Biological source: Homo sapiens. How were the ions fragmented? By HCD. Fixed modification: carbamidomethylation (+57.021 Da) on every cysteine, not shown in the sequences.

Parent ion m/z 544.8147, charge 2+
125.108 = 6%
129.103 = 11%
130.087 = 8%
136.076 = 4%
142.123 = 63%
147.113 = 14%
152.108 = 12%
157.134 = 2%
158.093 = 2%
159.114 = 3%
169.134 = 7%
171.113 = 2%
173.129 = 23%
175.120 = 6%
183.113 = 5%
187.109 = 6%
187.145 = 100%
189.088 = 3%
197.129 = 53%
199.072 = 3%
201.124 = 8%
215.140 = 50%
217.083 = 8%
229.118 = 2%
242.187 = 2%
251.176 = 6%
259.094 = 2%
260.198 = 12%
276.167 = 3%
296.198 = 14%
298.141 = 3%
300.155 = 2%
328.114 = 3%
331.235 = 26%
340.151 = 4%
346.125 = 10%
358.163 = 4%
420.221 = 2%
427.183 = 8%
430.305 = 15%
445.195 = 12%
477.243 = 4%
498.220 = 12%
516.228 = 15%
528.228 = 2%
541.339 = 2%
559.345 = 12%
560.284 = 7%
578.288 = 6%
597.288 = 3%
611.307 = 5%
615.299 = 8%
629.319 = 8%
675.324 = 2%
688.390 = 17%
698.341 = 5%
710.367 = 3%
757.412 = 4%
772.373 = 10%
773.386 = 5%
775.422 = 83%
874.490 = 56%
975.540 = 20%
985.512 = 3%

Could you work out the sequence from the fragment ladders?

Precursor record: m/z 544.8147 | charge 2+ | neutral mass 1087.615 Da.

Reading the y ions from the C-terminus, with water plus a proton (19.018) as the start:
y1 147.113: +128.095 = K
y2 260.198: +113.085 = L/I
y3 331.235: +71.037 = A
y4 430.305: +99.070 = V
y5 559.345: +129.040 = E
y6 688.390: +129.045 = E
y7 775.422: +87.032 = S
y8 874.490: +99.068 = V
y9 975.540: +101.050 = T
MH+ exceeds the last y ion by 113.08, corresponding to L/I

Peptide: ITVSEEVALK | calculated mass: 1087.612 Da. The masses do not tell L from I, so that choice is not read from the ladders.

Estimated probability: 0.99
Peak assignments: 129.103 [y1-H2O], 130.087 [y1-NH3], 147.113 [y1], 159.114 [VS-CO internal], 171.113 [VA internal], 173.129 [TV-CO internal], 183.113 [TV-H2O internal], 187.109 [VS internal], 187.145 [a2], 189.088 [SE-CO internal], 197.129 [b2-H2O], 199.072 [SE-H2O internal], 201.124 [TV internal], 215.140 [b2], 217.083 [SE internal], 229.118 [EV internal], 242.187 [y2-H2O], 259.094 [EE internal], 260.198 [y2], 296.198 [b3-H2O], 300.155 [EVA internal], 328.114 [SEE-H2O internal], 331.235 [y3], 340.151 [EEV-H2O internal], 346.125 [SEE internal], 358.163 [EEV internal], 430.305 [y4], 445.195 [VSEE internal], 541.339 [y5-H2O], 559.345 [y5], 688.390 [y6], 757.412 [y7-H2O], 775.422 [y7], 874.490 [y8], 975.540 [y9]